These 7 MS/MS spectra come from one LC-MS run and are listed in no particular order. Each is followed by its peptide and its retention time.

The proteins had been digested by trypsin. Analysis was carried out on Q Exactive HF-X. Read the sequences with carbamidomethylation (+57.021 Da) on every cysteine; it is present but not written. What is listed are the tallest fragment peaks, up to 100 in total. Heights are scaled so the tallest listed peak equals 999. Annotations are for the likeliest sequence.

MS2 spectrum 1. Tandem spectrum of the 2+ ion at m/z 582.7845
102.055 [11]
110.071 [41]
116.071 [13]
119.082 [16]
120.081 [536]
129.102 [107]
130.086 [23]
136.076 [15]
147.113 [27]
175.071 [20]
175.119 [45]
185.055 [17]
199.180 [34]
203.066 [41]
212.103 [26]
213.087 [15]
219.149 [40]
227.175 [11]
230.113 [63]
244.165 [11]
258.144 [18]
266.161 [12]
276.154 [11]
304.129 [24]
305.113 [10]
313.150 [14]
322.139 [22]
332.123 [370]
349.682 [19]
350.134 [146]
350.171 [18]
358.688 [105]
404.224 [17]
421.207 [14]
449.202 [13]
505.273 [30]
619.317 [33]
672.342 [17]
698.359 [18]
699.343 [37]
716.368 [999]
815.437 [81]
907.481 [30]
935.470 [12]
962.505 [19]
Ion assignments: immonium F at 120.081, a2 at 175.071, y1 at 175.119, b2-H2O at 185.055, b2 at 203.066, internal PN at 212.103, internal GTA at 230.113, internal PNT at 313.150, a3 at 322.139, b3-H2O at 332.123, y7-H2O++ at 349.682, b3 at 350.134, y7-NH3++ at 350.171, y7++ at 358.688, y4 at 404.224, a4 at 421.207, b4 at 449.202, y5 at 505.273, y6 at 619.317, y7-H2O at 698.359, y7-NH3 at 699.343, y7 at 716.368, y8 at 815.437, y9 at 962.505
Call: DSFVPNTGTAR
Match confidence: 99%
RT (min): 25.2

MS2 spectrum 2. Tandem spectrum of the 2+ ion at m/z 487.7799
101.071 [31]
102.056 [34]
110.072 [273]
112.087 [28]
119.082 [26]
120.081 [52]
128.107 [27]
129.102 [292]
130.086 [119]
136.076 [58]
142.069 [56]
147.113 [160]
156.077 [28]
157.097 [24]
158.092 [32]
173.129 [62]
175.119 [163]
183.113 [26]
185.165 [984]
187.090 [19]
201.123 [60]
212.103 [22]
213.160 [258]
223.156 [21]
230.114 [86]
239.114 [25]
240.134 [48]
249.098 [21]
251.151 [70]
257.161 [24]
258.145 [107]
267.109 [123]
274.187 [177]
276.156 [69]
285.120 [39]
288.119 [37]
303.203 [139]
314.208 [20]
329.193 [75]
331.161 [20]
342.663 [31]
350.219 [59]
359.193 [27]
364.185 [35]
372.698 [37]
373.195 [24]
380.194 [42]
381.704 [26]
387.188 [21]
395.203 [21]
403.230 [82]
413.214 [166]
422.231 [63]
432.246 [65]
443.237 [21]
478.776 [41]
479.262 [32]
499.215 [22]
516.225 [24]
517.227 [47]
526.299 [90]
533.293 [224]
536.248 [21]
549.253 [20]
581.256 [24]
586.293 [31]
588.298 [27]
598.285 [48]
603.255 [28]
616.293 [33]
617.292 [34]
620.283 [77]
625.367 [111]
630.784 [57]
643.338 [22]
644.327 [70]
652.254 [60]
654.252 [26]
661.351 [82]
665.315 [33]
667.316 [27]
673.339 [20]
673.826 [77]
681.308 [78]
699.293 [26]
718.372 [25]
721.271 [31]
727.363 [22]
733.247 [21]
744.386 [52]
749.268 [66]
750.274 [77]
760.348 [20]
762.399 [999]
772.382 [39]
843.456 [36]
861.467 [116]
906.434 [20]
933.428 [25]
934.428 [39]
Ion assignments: immonium Q at 101.071, immonium E at 102.056, y1-H2O at 129.102, y1-NH3 at 130.086, y1 at 147.113, internal GV at 157.097, internal VT-CO at 173.129, internal VT-H2O at 183.113, a2 at 185.165, internal VT at 201.123, internal TQ-H2O at 212.103, b2 at 213.160, internal TQ at 230.114, y5-H2O++ at 258.145, internal TEG at 288.119, y3 at 303.203, b3 at 314.208, internal TQT at 331.161, y7-H2O++ at 372.698, y7++ at 381.704, internal TEGV at 387.188, y8-H2O++ at 422.231, y4 at 432.246, prec-H2O++ at 478.776, prec-NH3++ at 479.262, y5 at 533.293, y6-H2O at 643.338, y6-NH3 at 644.327, y6 at 661.351, y7-H2O at 744.386, y7 at 762.399, y8-H2O at 843.456, y8 at 861.467
Call: LVTQTEGVK
Match confidence: 99%
RT (min): 16.9

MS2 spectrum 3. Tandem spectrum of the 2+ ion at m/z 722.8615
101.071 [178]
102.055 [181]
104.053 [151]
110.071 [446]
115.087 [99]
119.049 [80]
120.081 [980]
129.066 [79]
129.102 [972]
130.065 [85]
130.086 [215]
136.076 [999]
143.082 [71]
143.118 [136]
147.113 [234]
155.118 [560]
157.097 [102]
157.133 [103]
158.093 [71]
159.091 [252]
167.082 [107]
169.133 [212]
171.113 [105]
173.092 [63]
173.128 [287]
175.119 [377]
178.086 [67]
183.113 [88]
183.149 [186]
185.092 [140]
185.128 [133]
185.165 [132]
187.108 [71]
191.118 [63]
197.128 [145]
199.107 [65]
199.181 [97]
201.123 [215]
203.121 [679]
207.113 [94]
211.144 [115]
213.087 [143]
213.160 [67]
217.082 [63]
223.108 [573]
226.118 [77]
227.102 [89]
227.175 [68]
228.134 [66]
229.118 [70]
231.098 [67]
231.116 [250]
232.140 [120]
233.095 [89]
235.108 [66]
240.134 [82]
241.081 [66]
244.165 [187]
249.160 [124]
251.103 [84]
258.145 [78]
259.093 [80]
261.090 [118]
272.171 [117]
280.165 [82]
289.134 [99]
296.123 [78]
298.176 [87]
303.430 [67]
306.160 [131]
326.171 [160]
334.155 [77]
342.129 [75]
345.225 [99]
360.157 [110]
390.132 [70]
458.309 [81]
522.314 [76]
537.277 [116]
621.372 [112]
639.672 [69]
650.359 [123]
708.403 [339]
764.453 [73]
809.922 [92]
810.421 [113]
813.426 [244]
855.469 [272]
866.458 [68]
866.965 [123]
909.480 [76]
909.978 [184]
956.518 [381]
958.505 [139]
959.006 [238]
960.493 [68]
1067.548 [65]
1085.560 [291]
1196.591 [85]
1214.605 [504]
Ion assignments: immonium E at 102.055, immonium M at 104.053, immonium F at 120.081, immonium Y at 136.076, y1-NH3 at 158.093, y1 at 175.119, a2 at 203.121, b2 at 231.116, y2 at 232.140, y3 at 345.225, b3 at 360.157, internal MEE at 390.132, y4 at 458.309, y5 at 621.372, y6 at 708.403, y7 at 855.469, y8 at 956.518, y9-H2O at 1067.548, y9 at 1085.560, y10-H2O at 1196.591, y10 at 1214.605
Call: VMEETFSYLLGR
Match confidence: 99%
RT (min): 59.8

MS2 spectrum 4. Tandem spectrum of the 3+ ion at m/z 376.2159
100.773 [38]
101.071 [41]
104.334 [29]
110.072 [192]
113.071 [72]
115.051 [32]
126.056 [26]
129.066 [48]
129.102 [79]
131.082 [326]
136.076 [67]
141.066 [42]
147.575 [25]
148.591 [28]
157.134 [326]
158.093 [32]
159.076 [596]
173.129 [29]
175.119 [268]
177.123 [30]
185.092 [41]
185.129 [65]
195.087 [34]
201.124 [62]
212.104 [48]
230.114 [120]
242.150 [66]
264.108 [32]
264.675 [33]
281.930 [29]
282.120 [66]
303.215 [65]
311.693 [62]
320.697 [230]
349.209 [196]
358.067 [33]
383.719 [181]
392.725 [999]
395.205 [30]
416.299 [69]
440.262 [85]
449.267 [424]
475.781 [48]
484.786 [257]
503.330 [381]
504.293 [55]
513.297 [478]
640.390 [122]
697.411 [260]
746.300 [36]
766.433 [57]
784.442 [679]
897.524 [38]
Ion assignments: internal GA-CO at 101.071, immonium H at 110.072, internal GA at 129.066, a2 at 131.082, b2-H2O at 141.066, internal AI-CO at 157.134, y1-NH3 at 158.093, b2 at 159.076, internal IS-CO at 173.129, y1 at 175.119, internal AI at 185.129, internal GH at 195.087, internal IS at 201.124, b3-H2O at 212.104, b3 at 230.114, internal GAI at 242.150, internal SGH-H2O at 264.108, internal SGH at 282.120, y2 at 303.215, y5-H2O++ at 311.693, y5++ at 320.697, y6++ at 349.209, y7-H2O++ at 383.719, y7++ at 392.725, internal ISGH at 395.205, y3 at 416.299, y8-H2O++ at 440.262, y8++ at 449.267, y9-H2O++ at 475.781, y9++ at 484.786, y4 at 503.330, y10-H2O++ at 504.293, y10++ at 513.297, y5 at 640.390, y6 at 697.411, y7-H2O at 766.433, y7 at 784.442, y8 at 897.524
Call: TGAISGHSLKR
Match confidence: 99%
RT (min): 13.9

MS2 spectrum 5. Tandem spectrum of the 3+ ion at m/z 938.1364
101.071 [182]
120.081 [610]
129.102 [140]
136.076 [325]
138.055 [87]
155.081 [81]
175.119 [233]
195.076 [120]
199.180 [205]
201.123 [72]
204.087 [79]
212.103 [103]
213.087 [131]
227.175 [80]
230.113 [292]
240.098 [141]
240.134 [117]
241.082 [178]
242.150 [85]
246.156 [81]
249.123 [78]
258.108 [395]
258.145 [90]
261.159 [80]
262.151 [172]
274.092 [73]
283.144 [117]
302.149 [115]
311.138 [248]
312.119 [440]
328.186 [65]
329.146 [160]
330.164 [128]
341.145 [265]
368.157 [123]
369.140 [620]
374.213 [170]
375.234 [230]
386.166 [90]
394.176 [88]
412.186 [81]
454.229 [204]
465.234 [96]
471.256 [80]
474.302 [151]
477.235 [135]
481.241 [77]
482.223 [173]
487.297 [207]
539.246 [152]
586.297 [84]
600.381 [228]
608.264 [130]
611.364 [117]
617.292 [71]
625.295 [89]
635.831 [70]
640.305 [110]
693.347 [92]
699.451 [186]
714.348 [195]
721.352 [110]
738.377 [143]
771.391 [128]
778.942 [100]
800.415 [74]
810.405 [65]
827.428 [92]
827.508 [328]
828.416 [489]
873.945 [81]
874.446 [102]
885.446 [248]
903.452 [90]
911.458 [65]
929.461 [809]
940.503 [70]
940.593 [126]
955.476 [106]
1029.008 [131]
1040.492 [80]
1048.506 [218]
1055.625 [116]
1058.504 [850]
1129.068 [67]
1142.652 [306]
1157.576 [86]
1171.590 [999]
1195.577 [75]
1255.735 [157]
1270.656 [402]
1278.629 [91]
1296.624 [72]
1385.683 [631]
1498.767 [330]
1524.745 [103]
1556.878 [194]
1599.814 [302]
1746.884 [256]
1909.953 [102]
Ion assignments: a1 at 101.071, immonium F at 120.081, immonium Y at 136.076, y1 at 175.119, internal SL at 201.123, a2 at 230.113, b2-H2O at 240.098, internal LGS-H2O at 240.134, b2-NH3 at 241.082, internal AGL at 242.150, internal FT at 249.123, b2 at 258.108, internal LGS at 258.145, internal LF at 261.159, y2 at 262.151, b3-H2O at 311.138, b3-NH3 at 312.119, internal LDV at 328.186, b3 at 329.146, internal TLD at 330.164, b4-H2O at 368.157, b4-NH3 at 369.140, y3 at 375.234, b4 at 386.166, internal YFT-H2O at 394.176, internal YFT at 412.186, y8++ at 465.234, y4 at 474.302, internal FTLD at 477.235, b5-H2O at 481.241, b5-NH3 at 482.223, b6-NH3 at 539.246, y10++ at 586.297, y5 at 611.364, b7-H2O at 625.295, y11++ at 635.831, y12++ at 693.347, b8-H2O at 738.377, y6 at 771.391, y14++ at 800.415, y7-H2O at 810.405, y7 at 828.416, y15++ at 873.945, y15++ iso1 at 874.446, b9-H2O at 885.446, b9 at 903.452, y8-H2O at 911.458, y8 at 929.461, y16++ at 955.476, y17++ at 1029.008, y9-H2O at 1040.492, b10-H2O at 1048.506, y9 at 1058.504, y19++ at 1129.068, y20++ at 1157.576, y10 at 1171.590, b11-H2O at 1195.577, y11 at 1270.656, b12-H2O at 1296.624, y12 at 1385.683, y13 at 1498.767, b14-H2O at 1524.745, y14 at 1599.814, y15 at 1746.884, y16 at 1909.953
Call: QEAGLGSLFYFTLDVLETGCHVLSR
Match confidence: 99%
Likely co-fragmented peptide: IIPENPYILTTPGFLSDIQVIIQAR (3+), giving b2 at 227.175, y2 at 246.156, y3 at 374.213, y4 at 487.297, y5 at 600.381, y6 at 699.451, b7 at 827.428, y7 at 827.508, y8 at 940.593, y9 at 1055.625, y10 at 1142.652, y11 at 1255.735, y14 at 1556.878
RT (min): 71.5

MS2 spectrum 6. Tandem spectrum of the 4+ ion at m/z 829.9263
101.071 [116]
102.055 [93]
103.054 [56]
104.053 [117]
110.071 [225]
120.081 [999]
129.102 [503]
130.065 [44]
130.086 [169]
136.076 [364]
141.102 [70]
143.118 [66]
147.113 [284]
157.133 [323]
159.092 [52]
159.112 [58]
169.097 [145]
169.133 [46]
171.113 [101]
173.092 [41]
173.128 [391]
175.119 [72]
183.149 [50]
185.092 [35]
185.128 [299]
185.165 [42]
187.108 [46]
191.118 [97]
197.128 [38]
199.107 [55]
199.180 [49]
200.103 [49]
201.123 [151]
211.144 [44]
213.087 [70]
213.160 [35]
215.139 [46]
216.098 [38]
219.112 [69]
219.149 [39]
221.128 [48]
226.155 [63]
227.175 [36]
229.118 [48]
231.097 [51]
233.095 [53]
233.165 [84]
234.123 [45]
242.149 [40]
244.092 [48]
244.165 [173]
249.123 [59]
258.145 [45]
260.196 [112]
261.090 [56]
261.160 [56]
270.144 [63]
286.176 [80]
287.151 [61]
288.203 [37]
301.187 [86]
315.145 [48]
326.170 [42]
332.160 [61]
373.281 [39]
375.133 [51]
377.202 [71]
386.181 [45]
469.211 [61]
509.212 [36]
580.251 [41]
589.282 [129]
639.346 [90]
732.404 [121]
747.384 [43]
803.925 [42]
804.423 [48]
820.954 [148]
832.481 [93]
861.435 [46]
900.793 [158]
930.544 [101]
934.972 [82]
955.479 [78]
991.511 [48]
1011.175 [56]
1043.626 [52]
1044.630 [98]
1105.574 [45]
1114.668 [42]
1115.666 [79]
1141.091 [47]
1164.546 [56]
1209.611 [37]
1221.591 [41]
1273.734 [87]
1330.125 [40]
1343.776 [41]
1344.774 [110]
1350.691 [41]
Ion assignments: immonium H at 110.071, immonium F at 120.081, y1-H2O at 129.102, y1-NH3 at 130.086, immonium Y at 136.076, y1 at 147.113, a2 at 157.133, b2 at 185.128, y2 at 260.196, internal TPA at 270.144, b3 at 286.176, internal PAY at 332.160, y3 at 373.281, y11++ at 639.346, y13++ at 747.384, y14++ at 803.925, y14++ iso1 at 804.423, y15++ at 861.435, y24+++ at 900.793, y16++ at 934.972, y17++ at 991.511, y27+++ at 1011.175, y19++ at 1105.574, y20++ at 1141.091, y21++ at 1209.611, y24++ at 1350.691
Call: AITPAYPANHADIIFDITDGNLRDSFDIIK
Match confidence: 99%
RT (min): 65.2

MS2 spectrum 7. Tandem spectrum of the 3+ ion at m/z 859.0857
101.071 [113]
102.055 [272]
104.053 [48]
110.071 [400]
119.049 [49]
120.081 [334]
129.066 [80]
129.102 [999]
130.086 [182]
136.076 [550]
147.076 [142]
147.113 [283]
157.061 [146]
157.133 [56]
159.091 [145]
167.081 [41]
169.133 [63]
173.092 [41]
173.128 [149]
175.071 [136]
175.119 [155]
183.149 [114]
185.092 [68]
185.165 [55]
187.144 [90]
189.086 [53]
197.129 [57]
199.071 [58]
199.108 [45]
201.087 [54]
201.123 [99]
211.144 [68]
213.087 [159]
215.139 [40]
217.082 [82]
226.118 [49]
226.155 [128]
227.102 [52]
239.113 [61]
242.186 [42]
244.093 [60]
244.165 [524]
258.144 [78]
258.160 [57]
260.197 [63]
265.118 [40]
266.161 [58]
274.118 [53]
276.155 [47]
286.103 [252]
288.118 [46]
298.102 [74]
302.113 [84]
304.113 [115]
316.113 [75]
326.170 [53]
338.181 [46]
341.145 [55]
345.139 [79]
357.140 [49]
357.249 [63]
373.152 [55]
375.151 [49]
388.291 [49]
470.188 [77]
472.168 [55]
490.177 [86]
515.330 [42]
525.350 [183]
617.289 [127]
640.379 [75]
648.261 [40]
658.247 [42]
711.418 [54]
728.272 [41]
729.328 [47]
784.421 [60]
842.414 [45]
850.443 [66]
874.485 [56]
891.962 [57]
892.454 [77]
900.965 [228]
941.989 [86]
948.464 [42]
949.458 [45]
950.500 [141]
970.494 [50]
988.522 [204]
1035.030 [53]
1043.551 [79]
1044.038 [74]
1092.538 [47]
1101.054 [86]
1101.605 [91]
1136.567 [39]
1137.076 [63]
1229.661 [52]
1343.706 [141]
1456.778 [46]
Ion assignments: immonium Q at 101.071, immonium E at 102.055, immonium H at 110.071, y1-H2O at 129.102, y1-NH3 at 130.086, immonium Y at 136.076, a2 at 147.076, y1 at 147.113, b2-H2O at 157.061, immonium W at 159.091, internal EA-CO at 173.092, internal VT-CO at 173.128, b2 at 175.071, internal SE-CO at 189.086, internal SE-H2O at 199.071, internal EA at 201.087, internal VT at 201.123, internal SE at 217.082, y2-H2O at 242.186, internal DQ at 244.093, y2 at 260.197, internal HK at 266.161, internal DW-CO at 274.118, b3-H2O at 286.103, internal SEA at 288.118, internal EAD-H2O at 298.102, internal DW at 302.113, b3 at 304.113, internal EAD at 316.113, internal TDQ at 345.139, b4-H2O at 357.140, internal ADW at 373.152, b4 at 375.151, y3 at 388.291, b5-H2O at 472.168, b5 at 490.177, y4 at 525.350, y5 at 640.379, b6-H2O at 658.247, y6 at 711.418, y13-NH3++ at 784.421, y14++ at 850.443, y7 at 874.485, y15-H2O++ at 891.962, y15-NH3++ at 892.454, y15++ at 900.965, y16-NH3++ at 941.989, y16++ at 950.500, y8 at 988.522, y17-NH3++ at 1035.030, y17++ at 1043.551, y18-NH3++ at 1092.538, y18++ at 1101.054, y9 at 1101.605, y19++ at 1136.567, y19++ iso1 at 1137.076, y10 at 1229.661, y11 at 1343.706, y12 at 1456.778
Call: SSEADWVTDQLNQINYADHKLK
Match confidence: 99%
RT (min): 50.9